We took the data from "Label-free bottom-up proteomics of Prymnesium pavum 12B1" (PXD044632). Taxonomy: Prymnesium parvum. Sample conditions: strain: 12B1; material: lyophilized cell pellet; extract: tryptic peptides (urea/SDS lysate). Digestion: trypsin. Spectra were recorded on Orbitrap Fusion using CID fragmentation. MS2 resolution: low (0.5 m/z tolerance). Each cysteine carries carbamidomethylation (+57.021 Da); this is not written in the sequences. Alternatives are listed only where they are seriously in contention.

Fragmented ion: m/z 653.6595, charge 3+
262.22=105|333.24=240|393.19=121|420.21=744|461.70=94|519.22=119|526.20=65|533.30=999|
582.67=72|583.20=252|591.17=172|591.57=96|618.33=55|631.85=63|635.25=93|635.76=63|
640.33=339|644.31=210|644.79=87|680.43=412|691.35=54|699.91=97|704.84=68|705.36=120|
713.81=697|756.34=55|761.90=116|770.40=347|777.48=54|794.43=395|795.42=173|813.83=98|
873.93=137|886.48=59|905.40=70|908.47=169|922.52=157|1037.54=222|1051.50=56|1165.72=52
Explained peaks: 262.22 = y2, 333.24 = y3, 420.21 = y4, 533.30 = y5, 680.43 = y6, 794.43 = y7, 922.52 = y8, 461.70 = y8(2+), 1051.50 = y9, 526.20 = y9(2+), 873.93 = y15(2+), 908.47 = b8, 1037.54 = b9, 519.22 = b9(2+), 1165.72 = b10, 640.33 = b11(2+), 713.81 = b12(2+), 770.40 = b13(2+), 813.83 = b14(2+), 905.40 = y8-NH3, 704.84 = b12-H2O(2+)
Match: IVMHQGELEQNFLSASR (99%)
Calculated monoisotopic mass: 1957.9680 Da
Mass error: -5.8 ppm
Matched intensity: 74%
Backbone bonds with an ion: 9 of 16
Taxon: Prymnesium parvum
Measured neutral mass: 1957.957 Da